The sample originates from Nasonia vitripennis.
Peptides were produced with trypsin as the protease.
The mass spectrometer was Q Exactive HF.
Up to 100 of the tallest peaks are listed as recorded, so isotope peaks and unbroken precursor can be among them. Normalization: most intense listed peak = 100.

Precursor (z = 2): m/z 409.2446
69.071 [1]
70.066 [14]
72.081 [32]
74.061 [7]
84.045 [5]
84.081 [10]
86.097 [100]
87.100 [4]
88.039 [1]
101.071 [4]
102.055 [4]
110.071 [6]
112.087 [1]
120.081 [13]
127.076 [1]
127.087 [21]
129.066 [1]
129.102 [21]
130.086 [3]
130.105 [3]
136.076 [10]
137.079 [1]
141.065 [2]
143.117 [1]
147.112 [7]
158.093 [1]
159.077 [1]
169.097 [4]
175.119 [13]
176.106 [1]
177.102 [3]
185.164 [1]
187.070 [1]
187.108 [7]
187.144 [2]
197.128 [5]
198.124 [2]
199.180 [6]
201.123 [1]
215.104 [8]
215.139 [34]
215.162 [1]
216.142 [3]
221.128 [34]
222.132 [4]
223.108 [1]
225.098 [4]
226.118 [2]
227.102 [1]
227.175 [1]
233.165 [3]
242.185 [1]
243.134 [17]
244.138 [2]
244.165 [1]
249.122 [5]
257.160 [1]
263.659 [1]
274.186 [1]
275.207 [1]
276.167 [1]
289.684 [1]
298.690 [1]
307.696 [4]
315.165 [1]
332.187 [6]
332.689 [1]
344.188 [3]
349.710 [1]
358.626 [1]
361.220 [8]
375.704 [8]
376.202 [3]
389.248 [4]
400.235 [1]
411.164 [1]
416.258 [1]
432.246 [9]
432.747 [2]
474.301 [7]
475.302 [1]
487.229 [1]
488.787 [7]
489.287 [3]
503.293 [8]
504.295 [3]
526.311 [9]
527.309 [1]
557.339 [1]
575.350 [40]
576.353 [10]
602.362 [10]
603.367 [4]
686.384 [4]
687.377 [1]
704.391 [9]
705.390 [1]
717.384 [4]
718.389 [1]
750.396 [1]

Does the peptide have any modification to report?
No, none.

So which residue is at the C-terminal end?
Arginine (R)

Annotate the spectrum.
72.08 imm(V), 74.06 imm(T), 84.05 imm(E-H2O), 86.10 imm(L/I), 87.10 imm(L/I) 13C, 102.06 imm(E), 112.09 imm(R-NH3), 158.09 y1-NH3, 169.10 int. SV-H2O, 175.12 y1, 187.11 int. SV, 201.12 int. LS, 215.14 a2, 216.14 a2 13C, 243.13 b2, 244.14 b2 13C, 257.16 y2-NH3, 274.19 y2, 361.22 y3, 400.24 precursor-H2O++, 474.30 y4, 475.30 y4 13C, 557.34 y5-H2O, 575.35 y5, 576.35 y5 13C, 686.38 y6-H2O, 704.39 y6, 705.39 y6 13C

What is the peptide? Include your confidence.
IETLSVR
ID confidence: 0.99